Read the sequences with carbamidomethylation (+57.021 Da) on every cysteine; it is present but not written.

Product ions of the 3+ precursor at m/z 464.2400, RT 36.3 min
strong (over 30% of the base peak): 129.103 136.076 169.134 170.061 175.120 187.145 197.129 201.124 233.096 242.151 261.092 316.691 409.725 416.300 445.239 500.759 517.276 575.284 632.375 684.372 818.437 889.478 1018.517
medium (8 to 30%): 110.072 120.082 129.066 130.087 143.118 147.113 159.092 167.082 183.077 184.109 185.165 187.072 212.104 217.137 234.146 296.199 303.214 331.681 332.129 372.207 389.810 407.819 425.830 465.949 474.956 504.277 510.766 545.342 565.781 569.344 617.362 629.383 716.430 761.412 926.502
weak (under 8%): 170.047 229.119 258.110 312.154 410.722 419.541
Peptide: AGLMEAGESELKR
Confidence in the match: 99%
PTMs: none
Formula: C57H99N17O21S
Mass error: +4.3 ppm
Intensity explained: 53%
Protein match: T-cell surface glycoprotein CD1e, membrane-associated (CD1E, P15812)
Protein positions: 195-207
Measured neutral mass: 1389.698 Da
Residues whose order the peaks leave open: A1-G2
Fragment assignments:
129.066  b2
175.120  y1
187.072  int(GE)
233.096  int(ME-CO)
242.151  b3
258.110  int(EAG)
261.092  int(ME)
303.214  y2
316.691  y5 2+
332.129  int(MEA)
372.207  y6-H2O 2+
409.725  y7 2+
416.300  y3
445.239  y8 2+
500.759  y9-H2O 2+
545.342  y4
575.284  y10 2+
632.375  y5
761.412  y6
818.437  y7
889.478  y8
1018.517  y9

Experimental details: Sample from Homo sapiens. Fragmentation = HCD.